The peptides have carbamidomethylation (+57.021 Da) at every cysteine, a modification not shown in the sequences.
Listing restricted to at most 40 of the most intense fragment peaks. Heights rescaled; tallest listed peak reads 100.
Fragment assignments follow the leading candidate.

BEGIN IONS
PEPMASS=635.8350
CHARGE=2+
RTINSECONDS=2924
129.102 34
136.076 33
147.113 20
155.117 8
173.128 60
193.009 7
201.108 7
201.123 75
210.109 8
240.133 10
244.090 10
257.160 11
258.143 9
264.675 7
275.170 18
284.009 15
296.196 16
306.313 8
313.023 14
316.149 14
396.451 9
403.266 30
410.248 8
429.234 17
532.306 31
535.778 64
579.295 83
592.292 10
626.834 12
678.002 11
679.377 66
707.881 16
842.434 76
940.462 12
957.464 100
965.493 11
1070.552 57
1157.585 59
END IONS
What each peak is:
  129.102 y1-H2O+
  136.076 Y immonium
  147.113 y1+
  173.128 a2+
  201.123 b2+
  257.160 y2-H2O+
  258.143 y2-NH3+
  275.170 y2+
  296.196 b3-H2O+
  316.149 internal SLD
  403.266 y3+
  429.234 b4+
  532.306 y4+
  535.778 y8++
  579.295 y9++
  592.292 b5+
  626.834 precursor-H2O++
  679.377 y5+
  842.434 y6+
  957.464 y7+
  1070.552 y8+
  1157.585 y9+
Candidate sequences:
* LSLDYFEKQK 99%
Modifications: none | Molecular formula: C59H91N13O18 | Matched intensity: 85% | From protein: Zinc finger C4H2 domain-containing protein (ZC4H2, Q9NQZ6) | Residues: 130-139 | Organism: Homo sapiens | Observed mass: 1269.655 Da | Order not fixed by the main ion series: none

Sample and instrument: Taxon: Homo sapiens. Enzyme used for proteolysis: trypsin. MS/MS fragmentation: HCD.